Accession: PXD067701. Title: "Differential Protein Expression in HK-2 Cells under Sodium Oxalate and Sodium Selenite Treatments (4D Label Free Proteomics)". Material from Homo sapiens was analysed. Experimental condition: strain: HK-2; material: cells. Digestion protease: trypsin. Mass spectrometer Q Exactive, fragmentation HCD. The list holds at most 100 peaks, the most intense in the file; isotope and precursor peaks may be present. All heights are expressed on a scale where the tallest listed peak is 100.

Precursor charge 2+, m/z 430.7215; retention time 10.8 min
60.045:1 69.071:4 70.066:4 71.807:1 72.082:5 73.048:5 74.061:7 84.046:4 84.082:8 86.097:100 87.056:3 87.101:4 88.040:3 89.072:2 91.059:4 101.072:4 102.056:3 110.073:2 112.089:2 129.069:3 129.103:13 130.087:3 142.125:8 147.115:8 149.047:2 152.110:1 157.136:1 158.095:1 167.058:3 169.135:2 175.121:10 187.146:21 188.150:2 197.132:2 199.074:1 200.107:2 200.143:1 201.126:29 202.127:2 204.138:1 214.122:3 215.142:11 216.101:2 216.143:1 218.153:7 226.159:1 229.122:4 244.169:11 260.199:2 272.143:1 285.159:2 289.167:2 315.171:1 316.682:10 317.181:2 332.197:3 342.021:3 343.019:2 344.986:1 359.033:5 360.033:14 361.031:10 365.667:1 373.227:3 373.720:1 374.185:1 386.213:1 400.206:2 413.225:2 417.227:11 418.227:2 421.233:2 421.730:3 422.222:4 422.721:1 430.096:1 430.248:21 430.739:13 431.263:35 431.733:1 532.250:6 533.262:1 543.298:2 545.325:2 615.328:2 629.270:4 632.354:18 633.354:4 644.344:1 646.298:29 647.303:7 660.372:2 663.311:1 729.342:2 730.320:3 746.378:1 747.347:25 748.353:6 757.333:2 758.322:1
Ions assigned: {"74.061": "Imm-T", "84.046": "Imm-Q-NH3", "86.097": "Imm-L/I", "87.056": "Imm-N", "87.101": "Imm-L/I iso1", "88.040": "Imm-D", "101.072": "Imm-Q", "112.089": "Imm-R-NH3", "158.095": "y1-NH3", "175.121": "y1", "187.146": "a2", "188.150": "a2 iso1", "197.132": "b2-H2O", "215.142": "b2", "216.101": "int(TN)", "216.143": "b2 iso1", "289.167": "y2", "365.667": "y6-NH3^2", "417.227": "y3", "418.227": "y3 iso1", "532.250": "y4", "629.270": "y5-NH3", "646.298": "y5", "647.303": "y5 iso1", "729.342": "y6-H2O", "730.320": "y6-NH3", "747.347": "y6", "748.353": "y6 iso1"}
Best candidate: ITNDQNR
Estimated confidence: 0.99
Competing matches: none in contention
Molecular formula: C33H57N13O14
Explained intensity: 45%
Backbone bonds with an ion: 6 of 6
Neutral mass: 859.428 Da
Cleavage: one end was not made by the enzyme